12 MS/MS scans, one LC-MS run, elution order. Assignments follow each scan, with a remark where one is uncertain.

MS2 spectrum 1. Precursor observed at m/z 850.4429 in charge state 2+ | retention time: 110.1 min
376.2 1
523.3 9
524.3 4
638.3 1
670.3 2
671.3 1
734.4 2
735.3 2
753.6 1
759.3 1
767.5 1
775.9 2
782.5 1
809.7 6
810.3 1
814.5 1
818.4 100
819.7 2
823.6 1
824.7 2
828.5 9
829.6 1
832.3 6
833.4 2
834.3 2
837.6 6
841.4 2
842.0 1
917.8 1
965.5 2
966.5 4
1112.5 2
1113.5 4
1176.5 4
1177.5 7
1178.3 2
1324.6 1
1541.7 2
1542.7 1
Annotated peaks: 523.3 = y2, 965.5 = y6, 1176.5 = b8
Peptide: [TMT6plex]-NM[Oxidation]QDVVEDFK[TMT6plex] isolated at M+1, probable, 90%

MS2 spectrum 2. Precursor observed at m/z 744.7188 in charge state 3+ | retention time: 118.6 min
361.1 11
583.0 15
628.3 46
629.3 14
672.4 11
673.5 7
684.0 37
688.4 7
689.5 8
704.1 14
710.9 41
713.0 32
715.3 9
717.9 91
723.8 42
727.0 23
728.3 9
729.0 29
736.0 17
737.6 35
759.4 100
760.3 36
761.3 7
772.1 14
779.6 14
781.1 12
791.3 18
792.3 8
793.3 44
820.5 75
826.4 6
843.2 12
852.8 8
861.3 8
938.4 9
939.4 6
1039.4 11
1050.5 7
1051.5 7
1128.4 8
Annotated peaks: none made
Peptide: no reliable match

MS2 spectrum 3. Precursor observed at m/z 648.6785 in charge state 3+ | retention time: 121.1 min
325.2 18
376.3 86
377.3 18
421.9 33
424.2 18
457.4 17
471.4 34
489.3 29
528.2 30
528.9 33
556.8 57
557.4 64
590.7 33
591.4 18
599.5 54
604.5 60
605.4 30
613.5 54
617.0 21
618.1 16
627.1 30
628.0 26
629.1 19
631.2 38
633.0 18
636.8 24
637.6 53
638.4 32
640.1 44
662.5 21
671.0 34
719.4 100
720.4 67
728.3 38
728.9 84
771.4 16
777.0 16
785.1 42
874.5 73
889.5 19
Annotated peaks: 376.3 = y1, 489.3 = y2, 604.5 = y3, 719.4 = y4, 889.5 = y6, 421.9 = b4(2+), 528.2 = b6(2+), 556.8 = b7(2+), 613.5 = b8(2+), 671.0 = b9(2+), 728.3 = b10(2+), 785.1 = b11(2+), 471.4 = b5(2+) or y2-H2O, 377.3 = y1 M+1, 605.4 = y3 M+1
Peptide: [TMT6plex]-HEW[Dioxidation]QVNGLDDIK[TMT6plex], probable, 85%

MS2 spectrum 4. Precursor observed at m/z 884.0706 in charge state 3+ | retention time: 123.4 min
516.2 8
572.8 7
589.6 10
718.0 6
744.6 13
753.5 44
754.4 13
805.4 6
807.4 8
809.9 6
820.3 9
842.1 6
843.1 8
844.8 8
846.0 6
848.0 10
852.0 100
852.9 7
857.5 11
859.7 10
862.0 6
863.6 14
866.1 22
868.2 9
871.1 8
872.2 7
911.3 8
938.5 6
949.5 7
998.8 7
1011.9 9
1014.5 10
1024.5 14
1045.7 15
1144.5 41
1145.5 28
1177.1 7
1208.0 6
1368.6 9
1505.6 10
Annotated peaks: 807.4 = y8, 589.6 = y12(2+), 1505.6 = y16, 753.5 = y16(2+), 809.9 = y17(2+), 516.2 = b7(2+), 1144.5 = b8, 572.8 = b8(2+), 857.5 = y18-H2O(2+), 1145.5 = b8 M+1
Peptide: [TMT6plex]-GVC[Carbamidomethyl]C[Carbamidomethyl]PDLLPSSGPGTDPC[Carbamidomethyl]GSSSGR isolated at M+1, possible, 60%

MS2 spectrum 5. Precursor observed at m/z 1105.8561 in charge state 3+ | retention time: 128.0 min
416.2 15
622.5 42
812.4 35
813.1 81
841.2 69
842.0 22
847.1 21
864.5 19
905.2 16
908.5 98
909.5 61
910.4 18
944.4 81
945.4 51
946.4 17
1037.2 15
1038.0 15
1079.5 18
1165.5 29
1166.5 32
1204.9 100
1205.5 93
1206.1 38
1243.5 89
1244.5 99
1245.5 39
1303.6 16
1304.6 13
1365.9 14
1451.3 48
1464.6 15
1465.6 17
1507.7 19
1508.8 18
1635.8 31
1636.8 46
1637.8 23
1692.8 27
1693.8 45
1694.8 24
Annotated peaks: 416.2 = y9(2+), 944.4 = y10, 1243.5 = y13, 622.5 = y13(2+), 812.4 = y17(2+), 841.2 = y18(2+), 905.2 = y19(2+), 1204.9 = y25(2+), 908.5 = b8, 1303.6 = b12, 1507.7 = b14, 1635.8 = b15, 1692.8 = b16, 847.1 = b16(2+), 1037.2 = b20(2+), 909.5 = b8 M+1, 945.4 = y10 M+1, 1304.6 = b12 M+1, 1508.8 = b14 M+1
Peptide: [TMT6plex]-GLP[Oxidation]GPP[Oxidation]GAP[Oxidation]GPQGFQGPPGEP[Oxidation]GEP[Oxidation]GGSGPM[Oxidation]GPR, unlikely, 30%

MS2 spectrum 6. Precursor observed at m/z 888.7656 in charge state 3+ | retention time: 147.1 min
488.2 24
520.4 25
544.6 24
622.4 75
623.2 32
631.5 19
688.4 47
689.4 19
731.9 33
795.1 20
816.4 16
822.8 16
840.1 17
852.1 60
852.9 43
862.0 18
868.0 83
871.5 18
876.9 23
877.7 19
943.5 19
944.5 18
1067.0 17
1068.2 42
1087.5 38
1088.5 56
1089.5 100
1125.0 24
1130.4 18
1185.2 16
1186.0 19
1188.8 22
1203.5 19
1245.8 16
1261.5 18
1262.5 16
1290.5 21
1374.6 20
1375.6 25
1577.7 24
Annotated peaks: 488.2 = y4, 1087.5 = y9, 816.4 = b6, 1261.5 = b10, 631.5 = b10(2+), 1374.6 = b11, 1088.5 = b18(2+), 1130.4 = b9-H2O, 1262.5 = b10 M+1
Peptide: [TMT6plex]-GATPMEAC[Carbamidomethyl]TIISDPTC[Carbamidomethyl]QIAQNR isolated at M+1, probable, 90%

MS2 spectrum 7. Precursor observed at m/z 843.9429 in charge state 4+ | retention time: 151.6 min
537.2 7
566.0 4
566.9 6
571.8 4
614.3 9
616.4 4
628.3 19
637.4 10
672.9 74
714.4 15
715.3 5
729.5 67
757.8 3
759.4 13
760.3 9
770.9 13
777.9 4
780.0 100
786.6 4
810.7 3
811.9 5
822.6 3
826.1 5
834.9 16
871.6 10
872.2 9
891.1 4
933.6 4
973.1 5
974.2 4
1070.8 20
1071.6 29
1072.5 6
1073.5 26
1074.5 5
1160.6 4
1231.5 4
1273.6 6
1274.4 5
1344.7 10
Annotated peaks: none made
Peptide: unassigned

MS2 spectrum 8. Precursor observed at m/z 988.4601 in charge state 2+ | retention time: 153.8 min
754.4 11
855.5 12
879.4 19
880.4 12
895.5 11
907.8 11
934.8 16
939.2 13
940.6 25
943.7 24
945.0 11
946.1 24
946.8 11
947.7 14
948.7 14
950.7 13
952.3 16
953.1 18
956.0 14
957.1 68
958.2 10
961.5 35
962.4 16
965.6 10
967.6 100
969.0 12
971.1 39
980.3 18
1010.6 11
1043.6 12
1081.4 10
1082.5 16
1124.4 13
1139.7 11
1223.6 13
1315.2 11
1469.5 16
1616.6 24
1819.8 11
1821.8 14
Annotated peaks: 754.4 = y6, 967.6 = y8, 1081.4 = y9, 895.5 = b5, 980.3 = p-NH3(2+)
Peptide: [TMT6plex]-MFC[Carbamidomethyl]NINNVC[Carbamidomethyl]NFASR, possible, 50%

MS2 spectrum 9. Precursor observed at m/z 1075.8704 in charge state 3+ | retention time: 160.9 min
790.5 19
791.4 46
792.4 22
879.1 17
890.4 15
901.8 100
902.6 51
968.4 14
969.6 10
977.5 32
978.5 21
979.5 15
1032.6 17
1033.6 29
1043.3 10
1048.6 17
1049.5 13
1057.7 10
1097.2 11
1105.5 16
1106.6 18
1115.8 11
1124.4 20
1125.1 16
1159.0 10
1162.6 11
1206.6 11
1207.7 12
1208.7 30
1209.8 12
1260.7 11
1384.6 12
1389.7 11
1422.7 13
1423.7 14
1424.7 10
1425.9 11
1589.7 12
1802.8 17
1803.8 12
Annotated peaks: 890.4 = y6, 977.5 = y7, 1048.6 = y8, 1105.5 = y9, 1206.6 = y10, 1422.7 = y12, 1032.6 = y18(2+), 1260.7 = b10, 1389.7 = b11, 1589.7 = b13, 1802.8 = b15, 901.8 = b15(2+), 1159.0 = b21-H2O(2+), 791.4 = y5 or b5, 1208.7 = b22-H2O(2+) or y22-H2O(2+), 978.5 = y7 M+1, 1049.5 = y8 M+1, 1423.7 = y12 M+1, 1803.8 = b15 M+1
Peptide: [TMT6plex]-ALFQ[Deamidated]TPSADVEEANVSETGASVENGDK[TMT6plex] isolated at M+1, possible, 50%; [TMT6plex]-ALFQTPSADVEEANVSETGASVENGDK[TMT6plex] isolated at M+2, unlikely, 35%
A deamidated peptide is hard to tell from a heavier isotope of the unmodified one.

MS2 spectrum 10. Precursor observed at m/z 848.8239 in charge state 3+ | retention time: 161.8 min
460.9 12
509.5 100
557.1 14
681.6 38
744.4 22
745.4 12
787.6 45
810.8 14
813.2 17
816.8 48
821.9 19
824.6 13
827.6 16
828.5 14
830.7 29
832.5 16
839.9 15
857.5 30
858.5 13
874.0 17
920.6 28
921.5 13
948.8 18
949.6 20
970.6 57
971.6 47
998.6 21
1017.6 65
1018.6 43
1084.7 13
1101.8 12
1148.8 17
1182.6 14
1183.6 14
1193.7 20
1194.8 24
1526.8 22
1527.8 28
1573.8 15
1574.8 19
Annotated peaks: 920.6 = y6, 460.9 = y6(2+), 1017.6 = y7, 509.5 = y7(2+), 681.6 = y11(2+), 1573.8 = y13, 787.6 = y13(2+), 744.4 = b5, 857.5 = b6, 970.6 = b7, 1182.6 = b9, 1526.8 = b13, 948.8 = y16-H2O(2+), 745.4 = b5 M+1, 858.5 = b6 M+1, 921.5 = y6 M+1, 1018.6 = y7 M+1
Peptide: [TMT6plex]-LSSLNIIPDSGAEPPPK[TMT6plex]PPR isolated at M+1, likely, 80%; [TMT6plex]-LSSLN[Deamidated]IIPDSGAEPPPK[TMT6plex]PPR, unlikely, 10%
A deamidated peptide is hard to tell from a heavier isotope of the unmodified one.

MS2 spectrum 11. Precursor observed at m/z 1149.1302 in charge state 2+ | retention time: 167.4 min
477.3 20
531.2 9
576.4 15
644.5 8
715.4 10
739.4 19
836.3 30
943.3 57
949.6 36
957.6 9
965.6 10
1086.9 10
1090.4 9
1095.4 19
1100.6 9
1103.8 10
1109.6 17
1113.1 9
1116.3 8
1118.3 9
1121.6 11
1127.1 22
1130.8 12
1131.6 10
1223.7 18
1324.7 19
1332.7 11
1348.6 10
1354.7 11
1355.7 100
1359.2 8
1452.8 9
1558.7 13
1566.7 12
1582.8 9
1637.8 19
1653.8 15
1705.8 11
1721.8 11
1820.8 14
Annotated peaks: none made
Peptide: not identified

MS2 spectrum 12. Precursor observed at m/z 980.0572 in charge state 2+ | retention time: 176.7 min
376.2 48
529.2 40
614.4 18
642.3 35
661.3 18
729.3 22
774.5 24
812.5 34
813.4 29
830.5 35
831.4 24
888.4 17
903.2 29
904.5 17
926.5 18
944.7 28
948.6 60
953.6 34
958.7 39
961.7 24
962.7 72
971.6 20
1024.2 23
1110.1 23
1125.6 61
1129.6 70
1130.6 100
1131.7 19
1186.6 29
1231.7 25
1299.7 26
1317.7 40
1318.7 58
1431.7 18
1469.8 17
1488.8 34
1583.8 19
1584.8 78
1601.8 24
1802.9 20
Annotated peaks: 376.2 = y1, 661.3 = y4, 774.5 = y5, 1129.6 = y8, 1317.7 = y10, 529.2 = b3, 642.3 = b4, 729.3 = b5, 830.5 = b6, 1583.8 = b13, 1299.7 = y10-H2O, 1469.8 = y12-H2O, 812.5 = b6-H2O, 614.4 = a4, 831.4 = b6 M+1
Peptide: [TMT6plex]-ELGISTPEELGLDK[TMT6plex], confident, 99%

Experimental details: Sample: Mus musculus. Enzymatic digestion was performed using trypsin. Measured on Orbitrap Fusion Lumos (CID). Expect fragment mass errors of up to 0.5 m/z.